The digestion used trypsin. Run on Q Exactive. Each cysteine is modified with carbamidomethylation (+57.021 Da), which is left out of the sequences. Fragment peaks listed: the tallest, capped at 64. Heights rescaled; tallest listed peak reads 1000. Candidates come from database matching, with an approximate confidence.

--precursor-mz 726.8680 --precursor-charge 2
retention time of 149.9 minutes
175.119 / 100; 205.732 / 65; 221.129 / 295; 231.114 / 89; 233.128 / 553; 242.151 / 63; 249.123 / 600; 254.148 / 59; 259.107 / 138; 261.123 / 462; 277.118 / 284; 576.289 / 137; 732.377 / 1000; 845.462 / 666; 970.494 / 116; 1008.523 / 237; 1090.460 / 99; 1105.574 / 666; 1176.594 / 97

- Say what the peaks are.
  y1 +R 175.119; y4 +TWN 576.289; y6 +GV 732.377; y7 +I 845.462; y8 +Y 1008.523; y9 +P 1105.574; b2 +EF 277.118; b2-H2O 259.107; a2 249.123; int. PY-CO 233.128; int. PY 261.123

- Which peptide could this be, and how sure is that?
  1. EFAPYIGVTWNR | 0.99

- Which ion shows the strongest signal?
  m/z 732.377: y6, the last 6 residues (GVTWNR), charge 1+.

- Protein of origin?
  Copper resistance protein B (pcoB, Q9I251), residues 285 to 296.